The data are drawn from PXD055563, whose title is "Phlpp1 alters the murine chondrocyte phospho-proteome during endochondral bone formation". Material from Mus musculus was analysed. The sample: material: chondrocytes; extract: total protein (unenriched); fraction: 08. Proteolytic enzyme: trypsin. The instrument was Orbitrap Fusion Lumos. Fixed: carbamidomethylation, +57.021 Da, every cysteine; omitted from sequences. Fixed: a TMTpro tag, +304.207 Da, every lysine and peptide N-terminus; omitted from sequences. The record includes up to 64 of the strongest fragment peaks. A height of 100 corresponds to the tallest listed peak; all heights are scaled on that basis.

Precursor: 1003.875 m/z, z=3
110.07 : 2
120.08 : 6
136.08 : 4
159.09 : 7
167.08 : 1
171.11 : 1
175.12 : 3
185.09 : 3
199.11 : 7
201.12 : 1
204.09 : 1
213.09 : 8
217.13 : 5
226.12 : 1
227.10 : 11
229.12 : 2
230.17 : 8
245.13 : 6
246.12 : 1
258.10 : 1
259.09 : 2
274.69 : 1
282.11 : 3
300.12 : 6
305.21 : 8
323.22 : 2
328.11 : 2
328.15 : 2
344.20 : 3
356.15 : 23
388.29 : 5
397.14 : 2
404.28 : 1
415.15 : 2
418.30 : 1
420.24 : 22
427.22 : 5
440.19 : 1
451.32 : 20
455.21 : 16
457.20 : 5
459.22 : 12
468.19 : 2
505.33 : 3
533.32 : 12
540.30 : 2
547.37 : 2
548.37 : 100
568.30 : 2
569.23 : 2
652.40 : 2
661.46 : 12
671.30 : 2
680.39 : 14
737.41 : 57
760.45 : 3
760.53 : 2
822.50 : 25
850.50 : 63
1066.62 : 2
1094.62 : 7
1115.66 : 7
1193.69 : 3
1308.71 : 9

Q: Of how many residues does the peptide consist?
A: It has 21 residues.

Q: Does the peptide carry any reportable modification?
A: Nope.

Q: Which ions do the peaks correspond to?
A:
451.32  y1
548.37  y2
274.69  y2(2+)
661.46  y3
760.53  y4
1115.66  y7
420.24  b1
533.32  b2
680.39  b3
737.41  b4
850.50  b5
1094.62  b7
1193.69  b8
1308.71  b9
505.33  a2
652.40  a3
822.50  a5
1066.62  a7
171.11  int(GI)
185.09  int(DP-28)
199.11  int(TP)
201.12  int(EV-28)
213.09  int(DP)
217.13  int(PF-28)
227.10  int(PE)
229.12  int(EV)
245.13  int(PF)
259.09  int(EE)
282.11  int(PDS-18)
300.12  int(PDS)
328.11  int(DPD)
328.15  int(TPE)
344.20  int(PFV)
356.15  int(PEE)
415.15  int(DPDS)
455.21  int(PEEV)
457.20  int(TPEE)
459.22  int(PFVD)
568.30  int(PEEVI)
671.30  int(PFVDPD)
120.08  F immonium
159.09  W immonium
305.21  cleaved tag

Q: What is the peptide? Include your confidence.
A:
1. DIFGIPFVDPDSWTPEEVIPK, probability 99%

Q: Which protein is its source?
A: Prolyl 3-hydroxylase 1 (P3h1, Q3V1T4), residues 384 to 404.